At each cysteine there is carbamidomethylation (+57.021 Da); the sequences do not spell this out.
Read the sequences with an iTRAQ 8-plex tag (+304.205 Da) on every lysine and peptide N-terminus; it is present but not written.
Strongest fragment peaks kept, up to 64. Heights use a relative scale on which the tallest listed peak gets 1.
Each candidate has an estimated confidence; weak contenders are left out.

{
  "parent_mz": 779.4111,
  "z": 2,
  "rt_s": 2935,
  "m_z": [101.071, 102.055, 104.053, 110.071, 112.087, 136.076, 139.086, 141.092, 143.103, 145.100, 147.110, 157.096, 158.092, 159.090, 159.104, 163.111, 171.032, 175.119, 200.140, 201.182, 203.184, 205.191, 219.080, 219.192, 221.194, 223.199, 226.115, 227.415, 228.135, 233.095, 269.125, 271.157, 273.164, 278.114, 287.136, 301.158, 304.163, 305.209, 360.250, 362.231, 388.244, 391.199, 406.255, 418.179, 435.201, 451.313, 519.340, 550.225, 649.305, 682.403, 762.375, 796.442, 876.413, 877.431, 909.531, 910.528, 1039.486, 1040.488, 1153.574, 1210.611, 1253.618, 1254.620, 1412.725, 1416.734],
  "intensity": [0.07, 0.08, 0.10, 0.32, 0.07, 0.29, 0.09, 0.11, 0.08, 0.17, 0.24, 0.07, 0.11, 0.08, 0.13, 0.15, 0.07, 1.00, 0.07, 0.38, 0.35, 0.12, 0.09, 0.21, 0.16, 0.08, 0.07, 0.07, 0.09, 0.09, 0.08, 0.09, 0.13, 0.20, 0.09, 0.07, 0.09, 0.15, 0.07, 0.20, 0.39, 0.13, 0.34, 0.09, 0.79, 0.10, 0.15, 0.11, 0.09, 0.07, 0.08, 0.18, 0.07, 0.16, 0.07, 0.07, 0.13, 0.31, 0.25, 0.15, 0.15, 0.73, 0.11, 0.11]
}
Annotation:
m/z 175.12: y_1
m/z 304.16: y_2
m/z 435.20: y_3
m/z 550.23: y_4
m/z 649.31: y_5
m/z 762.38: y_6
m/z 876.41: y_7
m/z 1039.49: y_8
m/z 406.26: b_1
m/z 519.34: b_2
m/z 682.40: b_3
m/z 796.44: b_4
m/z 909.53: b_5
m/z 158.09: y_1-NH3
m/z 287.14: y_2-NH3
m/z 418.18: y_3-NH3
m/z 102.06: imm E
m/z 104.05: imm M
m/z 112.09: imm R-NH3
m/z 136.08: imm Y
m/z 305.21: tag ion
m/z 910.53: b_5 iso1
Suggested sequence: TIYNLVDMER
Confidence: almost certain, 99%
Other candidates: none in contention
Molecular formula: C61[13C]7H112N17[15N]O21S; Bonds covered: 9 of 9; Observed mass: 1556.808 Da

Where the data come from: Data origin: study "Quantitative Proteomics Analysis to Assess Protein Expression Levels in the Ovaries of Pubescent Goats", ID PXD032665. Material from Capra hircus was analysed. Sample details: strain: Anhui white goat; material: ovary; itraq mix: prepubertal and pubertal ovaries. Proteins were proteolysed with trypsin. The instrument was Q Exactive HF.